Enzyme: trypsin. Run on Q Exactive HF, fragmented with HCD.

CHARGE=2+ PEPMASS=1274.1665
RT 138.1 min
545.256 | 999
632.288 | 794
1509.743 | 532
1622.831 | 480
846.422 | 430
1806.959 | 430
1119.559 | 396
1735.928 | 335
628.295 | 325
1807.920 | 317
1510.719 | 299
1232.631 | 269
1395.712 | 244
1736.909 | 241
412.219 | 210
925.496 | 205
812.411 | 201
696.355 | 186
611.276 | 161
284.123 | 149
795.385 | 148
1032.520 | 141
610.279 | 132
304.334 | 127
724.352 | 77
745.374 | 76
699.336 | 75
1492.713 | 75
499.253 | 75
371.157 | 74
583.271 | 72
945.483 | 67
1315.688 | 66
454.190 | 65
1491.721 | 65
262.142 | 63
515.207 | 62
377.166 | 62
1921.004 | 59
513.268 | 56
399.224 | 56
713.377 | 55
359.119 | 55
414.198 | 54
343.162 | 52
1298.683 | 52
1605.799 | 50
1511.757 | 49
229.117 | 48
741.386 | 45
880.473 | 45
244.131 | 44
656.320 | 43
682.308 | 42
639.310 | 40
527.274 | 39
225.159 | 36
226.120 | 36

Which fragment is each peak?
262.142  y2
377.166  y3
545.256  y5
632.288  y6
745.374  y7
846.422  y8
945.483  y9
1032.520  y10
1119.559  y11
1232.631  y12
1395.712  y13
1509.743  y14
1622.831  y15
1735.928  y16
1806.959  y17
399.224  b4
513.268  b5
628.295  b6
741.386  b7
812.411  b8
925.496  b9
1315.688  b12
244.131  y2-H2O
1491.721  y14-H2O
1492.713  y14-NH3
1605.799  y15-NH3
610.279  b6-H2O
611.276  b6-NH3
724.352  b7-NH3
795.385  b8-NH3
229.117  internal VE
284.123  internal PAD
343.162  internal VEN
359.119  internal END
371.157  internal SPAD
412.219  internal PADK
414.198  internal NDIA

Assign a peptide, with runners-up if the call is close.
LGVENDIALLNYLSSVTLSPADKD (99%)

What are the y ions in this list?
y2, y3, y5, y6, y7, y8, y9, y10, y11, y12, y13, y14, y15, y16 and y17.